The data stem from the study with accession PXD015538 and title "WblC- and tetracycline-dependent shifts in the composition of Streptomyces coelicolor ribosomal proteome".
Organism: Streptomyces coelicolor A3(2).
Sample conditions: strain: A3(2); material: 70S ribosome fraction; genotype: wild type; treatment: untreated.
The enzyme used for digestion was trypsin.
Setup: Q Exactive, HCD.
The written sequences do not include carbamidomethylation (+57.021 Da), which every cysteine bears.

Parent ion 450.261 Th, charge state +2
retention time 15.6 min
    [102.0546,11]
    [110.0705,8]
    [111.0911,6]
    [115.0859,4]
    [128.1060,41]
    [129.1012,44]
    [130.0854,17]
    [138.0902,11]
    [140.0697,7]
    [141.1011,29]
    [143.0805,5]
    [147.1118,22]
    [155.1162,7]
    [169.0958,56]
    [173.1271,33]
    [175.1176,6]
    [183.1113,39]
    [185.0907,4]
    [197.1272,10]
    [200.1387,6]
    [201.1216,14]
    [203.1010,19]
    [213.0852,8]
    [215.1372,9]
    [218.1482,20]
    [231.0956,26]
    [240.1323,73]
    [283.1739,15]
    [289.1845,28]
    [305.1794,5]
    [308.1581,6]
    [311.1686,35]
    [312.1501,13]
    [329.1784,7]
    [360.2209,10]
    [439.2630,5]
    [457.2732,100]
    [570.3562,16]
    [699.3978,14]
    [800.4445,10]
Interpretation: VTEIPAAAK (prob. 99%)
Chemical formula: C40H70N10O13 | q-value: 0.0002 | Measured neutral mass: 898.507 Da | Residues whose order the peaks leave open: none
Fragment ions: E immonium at 102.0546, int AA-CO at 115.0859, y1-H2O at 129.1012, y1-NH3 at 130.0854, int PA-CO at 141.1011, int AA at 143.0805, y1 at 147.1118, int PA at 169.0958, a2 at 173.1271, b2-H2O at 183.1113, y2-H2O at 200.1387, b2 at 201.1216, int TE-CO at 203.1010, int TE-H2O at 213.0852, y2 at 218.1482, int TE at 231.0956, int PAA at 240.1323, y3 at 289.1845, int PAAA at 311.1686, b3-H2O at 312.1501, y4 at 360.2209, y5 at 457.2732, y6 at 570.3562, y7 at 699.3978, y8 at 800.4445